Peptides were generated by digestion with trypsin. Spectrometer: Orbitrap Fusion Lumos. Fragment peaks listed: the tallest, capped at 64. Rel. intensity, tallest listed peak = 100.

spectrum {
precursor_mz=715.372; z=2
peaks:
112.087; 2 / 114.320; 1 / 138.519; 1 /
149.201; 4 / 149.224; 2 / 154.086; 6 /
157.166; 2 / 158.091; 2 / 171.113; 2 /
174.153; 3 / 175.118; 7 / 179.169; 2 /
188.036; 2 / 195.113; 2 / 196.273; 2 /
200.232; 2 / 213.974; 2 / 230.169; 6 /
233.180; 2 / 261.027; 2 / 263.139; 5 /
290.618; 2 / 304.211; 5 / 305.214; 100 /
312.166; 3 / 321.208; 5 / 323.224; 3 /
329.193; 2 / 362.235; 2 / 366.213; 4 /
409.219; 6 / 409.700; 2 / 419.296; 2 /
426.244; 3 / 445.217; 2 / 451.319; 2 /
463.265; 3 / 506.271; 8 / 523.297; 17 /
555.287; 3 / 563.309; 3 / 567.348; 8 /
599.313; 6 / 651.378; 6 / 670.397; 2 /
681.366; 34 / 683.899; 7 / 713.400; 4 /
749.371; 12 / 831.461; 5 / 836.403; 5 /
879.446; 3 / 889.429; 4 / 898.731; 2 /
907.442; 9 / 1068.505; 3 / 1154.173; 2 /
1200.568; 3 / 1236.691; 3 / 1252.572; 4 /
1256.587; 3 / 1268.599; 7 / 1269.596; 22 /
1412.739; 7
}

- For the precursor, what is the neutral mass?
  1428.729 Da, where the mass equals 2 times (m/z − 1.00728).

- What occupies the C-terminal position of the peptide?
  R, that is, arginine.

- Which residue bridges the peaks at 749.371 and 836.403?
  Gap: 87.032 | Match: serine (S) | Residue mass: 87.032

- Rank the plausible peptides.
  1. [TMTpro]-GNSADSAPPPGR, probability 0.99

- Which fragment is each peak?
  112.09 (Imm-R-NH3), 158.09 (y1-NH3), 175.12 (y1), 305.21 (cleaved tag), 312.17 (y3-NH3), 329.19 (y3), 362.24 (b1), 409.22 (y4-NH3), 426.24 (y4), 506.27 (y5-NH3), 523.30 (y5), 563.31 (b3), 681.37 (y7), 749.37 (b5), 836.40 (b6), 879.45 (a7), 889.43 (b7-H2O), 907.44 (b7), 1068.51 (y11)

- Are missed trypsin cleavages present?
  It has none.

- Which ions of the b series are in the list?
  b1, b3, b5, b6 and b7.

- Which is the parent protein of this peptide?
  NLR family member X1 (Nlrx1, Q3TL44), residues 54 to 65.